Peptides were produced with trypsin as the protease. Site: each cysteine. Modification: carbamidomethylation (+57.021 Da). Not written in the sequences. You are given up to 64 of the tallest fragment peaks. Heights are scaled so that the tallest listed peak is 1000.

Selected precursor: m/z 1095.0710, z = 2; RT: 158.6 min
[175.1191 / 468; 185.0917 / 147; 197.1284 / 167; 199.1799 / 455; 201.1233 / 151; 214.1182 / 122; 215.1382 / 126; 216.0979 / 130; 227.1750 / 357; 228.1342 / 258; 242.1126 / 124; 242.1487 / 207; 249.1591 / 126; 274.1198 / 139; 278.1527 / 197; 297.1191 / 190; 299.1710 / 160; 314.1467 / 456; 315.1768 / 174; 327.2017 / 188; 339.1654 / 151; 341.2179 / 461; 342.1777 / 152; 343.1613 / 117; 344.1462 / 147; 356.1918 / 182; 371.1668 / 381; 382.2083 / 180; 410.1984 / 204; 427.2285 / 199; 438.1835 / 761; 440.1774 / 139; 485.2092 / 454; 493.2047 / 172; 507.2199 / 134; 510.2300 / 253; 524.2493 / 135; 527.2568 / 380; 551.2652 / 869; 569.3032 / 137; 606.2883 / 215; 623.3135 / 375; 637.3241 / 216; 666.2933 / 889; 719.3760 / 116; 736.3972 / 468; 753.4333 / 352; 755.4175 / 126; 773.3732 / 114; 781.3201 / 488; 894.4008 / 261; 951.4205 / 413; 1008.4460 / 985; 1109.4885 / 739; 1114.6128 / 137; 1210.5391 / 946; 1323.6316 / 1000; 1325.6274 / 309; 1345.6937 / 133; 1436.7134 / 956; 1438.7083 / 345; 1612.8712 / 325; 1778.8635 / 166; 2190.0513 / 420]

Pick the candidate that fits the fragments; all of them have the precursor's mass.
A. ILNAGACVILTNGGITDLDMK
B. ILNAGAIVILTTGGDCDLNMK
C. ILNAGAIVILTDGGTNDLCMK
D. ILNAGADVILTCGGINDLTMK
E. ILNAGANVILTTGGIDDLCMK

E
Matches among the b and y ions: 3 for A, 3 for B, 6 for C, 3 for D and 15 for E.

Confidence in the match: high
Labelled peaks: 1323.6316 y12 | 1008.4460 y9 | 1436.7134 y13 | 1210.5391 y11 | 666.2933 y5 | 551.2652 y4 | 438.1835 y3 | 1109.4885 y10 | 781.3201 y6 | 736.3972 b8-NH3 | 341.2179 b3 | 314.1467 NAGA internal | 199.1799 a2 | 951.4205 y8 | 227.1750 b2 | 753.4333 b8 | 894.4008 y7 | 228.1342 LN internal | 637.3241 b7-NH3 | 278.1527 y2 | 327.2017 NVI internal | 356.1918 LNAG internal | 197.1284 LT-H2O internal | 299.1710 LNA internal | 342.1777 GANV internal | 344.1462 IDD internal | 274.1198 LC internal | 216.0979 TGG internal | 215.1382 LT internal | 214.1182 NV internal | 343.1613 GGID internal